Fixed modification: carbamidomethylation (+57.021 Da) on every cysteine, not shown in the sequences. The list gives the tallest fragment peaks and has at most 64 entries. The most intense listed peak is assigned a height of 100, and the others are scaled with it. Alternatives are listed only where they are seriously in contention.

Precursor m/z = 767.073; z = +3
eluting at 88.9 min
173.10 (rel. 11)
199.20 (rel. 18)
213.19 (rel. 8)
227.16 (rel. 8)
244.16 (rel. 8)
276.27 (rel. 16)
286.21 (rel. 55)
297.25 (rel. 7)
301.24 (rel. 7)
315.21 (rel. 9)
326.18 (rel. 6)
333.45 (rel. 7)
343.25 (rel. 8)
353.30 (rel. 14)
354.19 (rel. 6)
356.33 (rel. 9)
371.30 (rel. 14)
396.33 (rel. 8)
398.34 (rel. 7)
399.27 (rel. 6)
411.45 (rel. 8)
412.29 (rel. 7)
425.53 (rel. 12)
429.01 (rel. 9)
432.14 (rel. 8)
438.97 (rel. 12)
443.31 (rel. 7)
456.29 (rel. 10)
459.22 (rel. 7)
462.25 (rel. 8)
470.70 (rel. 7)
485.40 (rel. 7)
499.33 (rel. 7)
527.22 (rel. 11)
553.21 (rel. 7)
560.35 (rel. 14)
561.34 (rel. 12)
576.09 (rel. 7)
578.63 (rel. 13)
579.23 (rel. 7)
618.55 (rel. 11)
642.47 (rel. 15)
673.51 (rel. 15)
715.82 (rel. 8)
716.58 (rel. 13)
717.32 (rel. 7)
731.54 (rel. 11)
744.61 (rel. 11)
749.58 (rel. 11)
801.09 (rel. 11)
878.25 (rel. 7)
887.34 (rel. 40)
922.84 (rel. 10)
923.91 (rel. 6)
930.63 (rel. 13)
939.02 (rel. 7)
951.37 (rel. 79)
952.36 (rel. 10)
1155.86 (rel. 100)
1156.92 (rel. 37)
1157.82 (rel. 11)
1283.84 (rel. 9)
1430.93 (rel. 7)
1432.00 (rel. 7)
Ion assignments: y3 +ASR (333.45), y6 +GAV (560.35), y7 +L (673.51), y8 +A (744.61), y10 +GE (930.63), y12 +PQ (1155.86), y12++ (578.63), y13 +K (1283.84), y14 +F (1430.93), y14++ (715.82), y16++ +GI (801.09), y18++ +N(+0.98)G (887.34), y19++ +A (922.84), y20++ +G (951.37), b2 +GD (173.10), b3 +L (286.21), b5 +LG (456.29), b6 +A (527.22), y2-H2O (244.16), y3-H2O (315.21), y5-H2O (485.40), a4 (371.30), a6 (499.33), b7 or y13++ (642.47), y12 iso1 (1156.92), y14 iso1 (1432.00)
Top hit: GDLLGAN(+0.98)GGIFKPQGEALGAVASR
Posterior probability: 85%
Modified residues: deamidation on N7 | Chemical formula: C100H163N29O33 | Share of listed intensity explained: 61% | Cleavages seen: 14 of 23 | Organism: Deinococcus radiodurans

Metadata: Proteolytic enzyme: trypsin. Fragment ions were generated by HCD. The fragment scans are low resolution (about ±0.5 m/z).